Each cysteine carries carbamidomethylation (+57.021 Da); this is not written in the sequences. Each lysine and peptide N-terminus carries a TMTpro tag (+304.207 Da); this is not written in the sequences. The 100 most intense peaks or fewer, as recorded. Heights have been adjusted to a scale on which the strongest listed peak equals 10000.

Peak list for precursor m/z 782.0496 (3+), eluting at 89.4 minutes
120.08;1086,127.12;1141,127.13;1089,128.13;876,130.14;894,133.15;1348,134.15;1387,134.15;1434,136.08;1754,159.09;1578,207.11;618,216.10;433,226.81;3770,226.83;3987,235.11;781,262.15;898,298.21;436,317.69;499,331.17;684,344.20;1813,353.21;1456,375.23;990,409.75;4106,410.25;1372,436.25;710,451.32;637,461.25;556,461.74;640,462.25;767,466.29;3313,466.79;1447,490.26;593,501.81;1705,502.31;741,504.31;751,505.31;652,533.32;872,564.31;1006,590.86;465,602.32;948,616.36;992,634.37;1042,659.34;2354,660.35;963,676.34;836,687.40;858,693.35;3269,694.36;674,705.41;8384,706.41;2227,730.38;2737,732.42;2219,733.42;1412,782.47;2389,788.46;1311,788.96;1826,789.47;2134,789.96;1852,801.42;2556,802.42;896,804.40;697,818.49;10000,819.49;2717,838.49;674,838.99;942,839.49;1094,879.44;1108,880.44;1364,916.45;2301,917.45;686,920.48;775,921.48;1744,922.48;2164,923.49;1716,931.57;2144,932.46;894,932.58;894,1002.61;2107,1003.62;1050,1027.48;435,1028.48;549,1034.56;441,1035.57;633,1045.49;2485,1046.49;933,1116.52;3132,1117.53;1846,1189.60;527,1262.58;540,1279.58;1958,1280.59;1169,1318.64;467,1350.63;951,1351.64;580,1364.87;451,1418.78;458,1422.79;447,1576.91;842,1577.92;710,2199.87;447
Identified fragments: 262.15: y2 +SR, 375.23: y3 +I, 490.26: y4 +D, 676.34: y5 +W, 804.40: y6 +Q, 932.46: y7 +Q, 1189.60: y10 +SGL, 1318.64: y11 +E, 436.25: b1 +M, 564.31: b2 +Q, 693.35: b3 +E, 879.44: b4 +W, 120.08: F immonium, 159.09: W immonium, 127.12: tag reporter, 127.13: tag reporter, 128.13: tag reporter, 130.14: tag reporter, 133.15: tag reporter, 134.15: tag reporter, 134.15: tag reporter, 694.36: b3 isotope
Plausible peptides:
- MQEWFESGLQQWDISR, 0.90
PTMs: only the fixed ones | Molecular formula: C99[13C]7H155N25[15N]2O31S | Mass error: -0.4 ppm | Matched intensity: 16% | Precursor neutral mass: 2343.127 Da

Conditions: Enzymatic digestion was performed using trypsin. Acquisition was done on Orbitrap Fusion Lumos.